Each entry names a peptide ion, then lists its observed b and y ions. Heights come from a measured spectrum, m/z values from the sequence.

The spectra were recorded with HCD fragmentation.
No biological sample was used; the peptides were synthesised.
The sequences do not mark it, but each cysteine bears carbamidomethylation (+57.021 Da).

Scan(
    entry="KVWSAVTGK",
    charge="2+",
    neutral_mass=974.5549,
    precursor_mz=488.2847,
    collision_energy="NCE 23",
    mz=[748.399, 847.467, 562.320, 228.171, 305.182, 204.134, 829.457, 772.435, 671.388, 147.113, 414.250, 475.287, 404.250, 424.237, 374.703, 572.319, 501.282],
    rel=[100, 60, 17, 14, 10, 7, 7, 6, 5, 5, 5, 4, 3, 2, 2, 2, 1],
    ann=["y7", "y8", "y6", "b2", "y3", "y2", "b8", "b7", "b6", "y1", "b3", "y5", "y4", "y8++", "y7++", "b5", "b4"]
)

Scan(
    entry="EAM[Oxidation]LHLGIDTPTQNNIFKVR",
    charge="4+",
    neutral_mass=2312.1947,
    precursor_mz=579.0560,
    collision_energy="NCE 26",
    mz=[608.844, 406.231, 560.317, 716.881, 659.367, 549.351, 509.793, 439.914, 705.046, 618.339, 890.521, 801.934, 728.725, 656.034, 175.119, 858.476, 598.265, 881.455, 402.282, 274.187, 773.423, 201.087],
    rel=[100, 41, 19, 19, 18, 8, 6, 5, 5, 5, 4, 3, 3, 3, 3, 2, 1, 1, 1, 1, 1, 1],
    ann=["y10++", "y10+++", "y9++", "y12++", "y11++", "y4", "y8++", "y11+++", "y18+++", "y16+++", "y7", "y14++", "y19+++", "y17+++", "y1", "y15++", "b5", "b8", "y3", "y2", "y13++", "b2"]
)

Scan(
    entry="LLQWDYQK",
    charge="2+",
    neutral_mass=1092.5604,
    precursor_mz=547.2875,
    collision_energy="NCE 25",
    mz=[867.400, 739.341, 227.175, 434.203, 355.234, 553.262, 980.484, 490.745, 438.235, 147.113, 275.171, 541.313, 656.340, 947.462, 819.404, 370.174],
    rel=[100, 66, 48, 36, 20, 17, 15, 12, 11, 7, 5, 2, 2, 1, 1, 1],
    ann=["y6", "y5", "b2", "y6++", "b3", "y4", "y7", "y7++", "y3", "y1", "y2", "b4", "b5", "b7", "b6", "y5++"]
)

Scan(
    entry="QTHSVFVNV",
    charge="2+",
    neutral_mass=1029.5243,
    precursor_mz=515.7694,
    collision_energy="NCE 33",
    mz=[700.341, 232.129, 553.273, 799.410, 118.086, 454.204, 367.172, 457.230, 913.453, 350.674, 277.140, 331.198, 400.208, 230.114],
    rel=[100, 61, 49, 32, 28, 21, 16, 12, 7, 7, 5, 3, 2, 1],
    ann=["b6", "y2", "b5", "b7", "y1", "b4", "b3", "b8++", "b8", "b6++", "b5++", "y3", "b7++", "b2"]
)

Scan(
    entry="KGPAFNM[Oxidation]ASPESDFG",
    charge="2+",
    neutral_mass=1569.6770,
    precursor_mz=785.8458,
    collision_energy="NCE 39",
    mz=[223.108, 920.429, 381.684, 615.325, 501.282, 762.360, 833.397, 651.262, 354.214, 186.124, 460.718, 1348.584, 338.135, 1146.525, 283.176, 425.167],
    rel=[100, 53, 32, 27, 24, 18, 18, 16, 15, 11, 9, 7, 4, 3, 3, 2],
    ann=["y2", "b9", "b7++", "b6", "b5", "b7", "b8", "y6", "b4", "b2", "b9++", "b13", "y3", "b11", "b3", "y4"]
)

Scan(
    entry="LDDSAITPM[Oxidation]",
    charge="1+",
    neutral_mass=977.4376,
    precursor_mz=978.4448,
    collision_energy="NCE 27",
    mz=[263.106, 364.154, 502.214, 716.346, 615.298, 166.053, 344.145, 431.177, 477.238, 813.399, 229.118, 548.275, 635.307],
    rel=[100, 56, 20, 14, 8, 6, 3, 2, 2, 1, 1, 1, 1],
    ann=["y2", "y3", "b5", "b7", "b6", "y1", "b3", "b4", "y4", "b8", "b2", "y5", "y6"]
)

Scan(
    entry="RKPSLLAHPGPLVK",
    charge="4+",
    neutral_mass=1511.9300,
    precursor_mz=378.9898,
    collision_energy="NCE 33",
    mz=[452.280, 529.317, 353.214, 147.113, 305.700, 513.340, 610.392, 766.493, 903.552, 456.318, 246.181, 285.203, 634.385, 582.372, 301.856, 695.456, 374.229, 383.750, 228.663, 577.843, 359.265, 466.290, 818.488, 348.232, 500.806, 291.690, 410.252, 566.348, 747.451, 191.632, 382.256, 469.288, 409.748, 522.832, 128.090],
    rel=[100, 57, 50, 45, 41, 39, 38, 36, 22, 21, 21, 17, 12, 8, 8, 8, 7, 4, 4, 4, 4, 4, 3, 3, 3, 2, 2, 2, 2, 2, 2, 2, 2, 1, 1],
    ann=["b8++", "b10++", "b10+++", "y1", "y6++", "y5", "y6", "b7", "b8", "y4", "y2", "b2", "b12++", "b5", "b8+++", "b6", "y7++", "b7++", "y4++", "b11++", "y3", "y9++", "y8", "b6++", "b9++", "b5++", "y12+++", "y11++", "y7", "b3++", "b3", "b4", "y8++", "y10++", "b3+++"]
)

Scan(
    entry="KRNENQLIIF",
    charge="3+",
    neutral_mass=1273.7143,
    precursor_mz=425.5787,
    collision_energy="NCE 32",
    mz=[166.086, 442.241, 883.474, 385.699, 770.390, 996.559, 498.783, 279.170, 642.332, 321.670, 528.289, 285.203, 399.246],
    rel=[100, 61, 41, 34, 25, 17, 11, 10, 9, 5, 4, 1, 1],
    ann=["y1", "b7++", "b7", "b6++", "b6", "b8", "b8++", "y2", "b5", "b5++", "b4", "b2", "b3"]
)

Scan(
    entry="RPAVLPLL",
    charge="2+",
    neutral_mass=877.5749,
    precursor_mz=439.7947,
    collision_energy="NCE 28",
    mz=[537.351, 747.488, 317.705, 132.102, 342.239, 424.267, 269.179, 245.186, 455.323, 634.404, 374.247, 325.198, 254.161],
    rel=[100, 39, 21, 20, 13, 11, 7, 2, 2, 1, 1, 1, 1],
    ann=["b5", "b7", "b6++", "y1", "y3", "b4", "b5++", "y2", "y4", "b6", "b7++", "b3", "b2"]
)